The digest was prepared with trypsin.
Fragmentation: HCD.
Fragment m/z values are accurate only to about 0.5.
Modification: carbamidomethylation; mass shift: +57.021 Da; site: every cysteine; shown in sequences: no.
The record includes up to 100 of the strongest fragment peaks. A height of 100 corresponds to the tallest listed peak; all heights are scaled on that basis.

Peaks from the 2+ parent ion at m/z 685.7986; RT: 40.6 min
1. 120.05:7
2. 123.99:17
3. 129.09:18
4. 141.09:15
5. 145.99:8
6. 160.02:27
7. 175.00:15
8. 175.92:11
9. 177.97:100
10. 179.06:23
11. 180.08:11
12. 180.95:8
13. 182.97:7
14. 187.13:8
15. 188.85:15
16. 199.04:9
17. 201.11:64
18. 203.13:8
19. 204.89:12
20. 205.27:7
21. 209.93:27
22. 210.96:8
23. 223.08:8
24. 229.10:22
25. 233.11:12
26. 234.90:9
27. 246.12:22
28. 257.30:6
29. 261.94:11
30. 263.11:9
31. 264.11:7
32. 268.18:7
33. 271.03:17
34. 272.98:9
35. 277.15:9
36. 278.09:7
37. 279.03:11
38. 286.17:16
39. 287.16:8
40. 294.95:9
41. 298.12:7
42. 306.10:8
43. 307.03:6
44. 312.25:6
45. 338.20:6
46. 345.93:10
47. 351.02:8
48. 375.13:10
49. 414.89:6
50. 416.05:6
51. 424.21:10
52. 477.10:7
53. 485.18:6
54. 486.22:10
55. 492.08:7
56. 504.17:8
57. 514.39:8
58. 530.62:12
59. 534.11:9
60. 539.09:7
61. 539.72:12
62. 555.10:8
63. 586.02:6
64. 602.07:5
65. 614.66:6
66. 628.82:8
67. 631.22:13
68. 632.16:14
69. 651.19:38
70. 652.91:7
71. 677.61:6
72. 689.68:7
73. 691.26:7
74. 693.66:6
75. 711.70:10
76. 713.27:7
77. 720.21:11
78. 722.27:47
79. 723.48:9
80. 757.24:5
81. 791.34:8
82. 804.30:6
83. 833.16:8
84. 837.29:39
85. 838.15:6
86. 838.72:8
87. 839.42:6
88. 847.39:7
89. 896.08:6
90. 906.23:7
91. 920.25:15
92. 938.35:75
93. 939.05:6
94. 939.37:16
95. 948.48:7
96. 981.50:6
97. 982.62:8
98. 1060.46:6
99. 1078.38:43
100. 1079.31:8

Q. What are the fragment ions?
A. 175.00: y1, 246.12: y2, 375.13: y3, 504.17: y4, 651.19: y5, 722.27: y6, 837.29: y7, 938.35: y8, 229.10: b2, 286.17: b3, 534.11: b5, 720.21: b7, 268.18: b3-H2O, 631.22: b6-H2O, 201.11: a2, 120.05: Imm-F, 838.15: y7 isotope

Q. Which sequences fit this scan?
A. {"DLGM[Oxidation]TDAFEEAR": "99%"}

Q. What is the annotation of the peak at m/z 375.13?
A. m/z 375.13 is due to y3, that is, the last 3 residues (EAR), charge 1+.